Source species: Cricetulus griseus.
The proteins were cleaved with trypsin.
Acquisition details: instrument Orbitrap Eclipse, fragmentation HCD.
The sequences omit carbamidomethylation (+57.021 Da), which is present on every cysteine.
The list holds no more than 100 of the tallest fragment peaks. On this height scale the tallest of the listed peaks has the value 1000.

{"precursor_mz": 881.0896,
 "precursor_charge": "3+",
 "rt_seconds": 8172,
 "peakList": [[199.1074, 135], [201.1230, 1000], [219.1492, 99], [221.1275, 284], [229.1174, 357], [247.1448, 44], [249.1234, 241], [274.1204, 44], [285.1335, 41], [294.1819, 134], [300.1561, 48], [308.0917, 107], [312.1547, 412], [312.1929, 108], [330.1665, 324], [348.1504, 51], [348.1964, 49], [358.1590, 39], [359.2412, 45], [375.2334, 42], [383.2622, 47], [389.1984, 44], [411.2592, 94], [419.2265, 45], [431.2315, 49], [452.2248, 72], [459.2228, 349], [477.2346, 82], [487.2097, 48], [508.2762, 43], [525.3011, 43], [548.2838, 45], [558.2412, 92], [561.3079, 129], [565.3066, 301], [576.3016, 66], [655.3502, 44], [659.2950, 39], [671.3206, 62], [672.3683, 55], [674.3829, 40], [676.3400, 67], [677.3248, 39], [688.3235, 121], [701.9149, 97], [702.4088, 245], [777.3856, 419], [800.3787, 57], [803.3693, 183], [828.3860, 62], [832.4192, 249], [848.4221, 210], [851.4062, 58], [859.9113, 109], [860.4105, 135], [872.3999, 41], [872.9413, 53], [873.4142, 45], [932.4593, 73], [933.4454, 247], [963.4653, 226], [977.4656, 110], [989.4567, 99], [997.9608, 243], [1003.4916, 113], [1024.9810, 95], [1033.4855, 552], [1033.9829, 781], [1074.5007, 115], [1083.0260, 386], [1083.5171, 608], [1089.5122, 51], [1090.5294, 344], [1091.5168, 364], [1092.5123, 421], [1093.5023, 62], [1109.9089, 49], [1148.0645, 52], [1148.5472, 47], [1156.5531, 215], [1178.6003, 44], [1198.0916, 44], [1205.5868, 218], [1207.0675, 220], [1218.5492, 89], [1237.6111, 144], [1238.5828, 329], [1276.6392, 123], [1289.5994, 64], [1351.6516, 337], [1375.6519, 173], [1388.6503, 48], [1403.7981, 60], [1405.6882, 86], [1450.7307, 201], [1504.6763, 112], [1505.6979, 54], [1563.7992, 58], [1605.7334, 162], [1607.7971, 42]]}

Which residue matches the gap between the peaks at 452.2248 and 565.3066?
Observed difference: 113.0818. Matching residue: leucine or isoleucine (L/I). Residue mass: 113.0841.

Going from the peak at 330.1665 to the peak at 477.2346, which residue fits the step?
The gap amounts to 147.0681; the matching residue is phenylalanine (F) at residue mass 147.0684.

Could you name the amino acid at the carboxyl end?
Arginine, R.

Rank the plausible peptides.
{"DITFVAEFLTEHFNEAPDLYNR": "near certain, 99%"}

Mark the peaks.
452.2248: y3, 565.3066: y4, 777.3856: y6, 389.1984: y6^2, 848.4221: y7, 977.4656: y8, 1091.5168: y9, 1238.5828: y10, 1375.6519: y11, 688.3235: y11^2, 1504.6763: y12, 1605.7334: y13, 803.3693: y13^2, 859.9113: y14^2, 933.4454: y15^2, 997.9608: y16^2, 1033.4855: y17^2, 1083.0260: y18^2, 1156.5531: y19^2, 1207.0675: y20^2, 229.1174: b2, 330.1665: b3, 477.2346: b4, 576.3016: b5, 548.2838: y4-NH3, 1074.5007: y9-NH3, 851.4062: y14-NH3^2, 989.4567: y16-NH3^2, 1024.9810: y17-NH3^2, 312.1547: b3-H2O, 459.2228: b4-H2O, 201.1230: a2, 219.1492: int FV-CO, 221.1275: int TF-CO, 247.1448: int FV, 249.1234: int TF, 285.1335: int HF, 300.1561: int VAE, 419.2265: int TFVA, 860.4105: y14^2 M+1, 1033.9829: y17^2 M+1, 1092.5123: y9 M+1

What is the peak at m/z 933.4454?
Assignment for m/z 933.4454: y15^2, i.e. the last 15 residues (FLTEHFNEAPDLYNR), charge 2+.

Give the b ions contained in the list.
b2, b3, b4 and b5.

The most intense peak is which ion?
The peak at m/z 201.1230 is assigned to a2, which represents the first 2 residues (DI), charge 1+, minus CO.

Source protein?
Anaphase-promoting complex subunit 4 (Anapc4, A0A061IP22), residues 444 to 465; number of other genes with the same peptide: 1.